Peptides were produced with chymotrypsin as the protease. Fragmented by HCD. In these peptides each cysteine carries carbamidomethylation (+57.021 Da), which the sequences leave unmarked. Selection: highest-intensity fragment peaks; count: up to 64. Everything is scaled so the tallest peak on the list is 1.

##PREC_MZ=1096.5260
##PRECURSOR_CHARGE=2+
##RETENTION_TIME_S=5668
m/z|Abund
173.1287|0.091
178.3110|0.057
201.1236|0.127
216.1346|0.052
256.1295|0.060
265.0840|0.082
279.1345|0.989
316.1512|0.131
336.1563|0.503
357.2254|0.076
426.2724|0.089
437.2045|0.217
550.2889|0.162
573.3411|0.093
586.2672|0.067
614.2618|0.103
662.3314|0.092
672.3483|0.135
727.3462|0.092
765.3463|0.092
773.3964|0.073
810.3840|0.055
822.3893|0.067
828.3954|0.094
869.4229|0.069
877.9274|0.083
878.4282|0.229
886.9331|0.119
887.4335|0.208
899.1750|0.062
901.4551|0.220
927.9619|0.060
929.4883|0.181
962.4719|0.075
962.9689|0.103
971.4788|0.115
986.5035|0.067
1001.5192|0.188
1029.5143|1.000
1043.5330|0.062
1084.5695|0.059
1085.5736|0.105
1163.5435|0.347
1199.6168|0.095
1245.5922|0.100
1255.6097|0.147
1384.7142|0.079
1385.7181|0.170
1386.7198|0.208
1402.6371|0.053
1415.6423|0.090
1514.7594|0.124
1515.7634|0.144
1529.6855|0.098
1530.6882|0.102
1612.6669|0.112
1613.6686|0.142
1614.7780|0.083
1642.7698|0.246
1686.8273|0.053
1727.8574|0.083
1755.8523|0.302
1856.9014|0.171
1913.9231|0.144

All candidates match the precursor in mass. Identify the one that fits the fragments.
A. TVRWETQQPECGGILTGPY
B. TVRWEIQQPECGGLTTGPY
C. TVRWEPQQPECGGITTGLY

Which one? A, TVRWETQQPECGGILTGPY.

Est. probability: 99%
Ion assignments: y2 at 279.1345, y3 at 336.1563, y4 at 437.2045, y5 at 550.2889, y11 at 1163.5435, b2 at 201.1236, b3 at 357.2254, b5 at 672.3483, b6 at 773.3964, b7 at 901.4551, b8 at 1029.5143, b10 at 1255.6097, b11 at 1415.6423, b13 at 1529.6855, b13(2+) at 765.3463, b14 at 1642.7698, b15 at 1755.8523, b15(2+) at 878.4282, b16 at 1856.9014, b17 at 1913.9231, y13-17 at 1402.6371, b15-18(2+) at 869.4229, a2 at 173.1287, a8 at 1001.5192, a14 at 1614.7780, a15 at 1727.8574, int(TGP) at 256.1295, int(PECGGI) at 614.2618, b13 iso1 at 1530.6882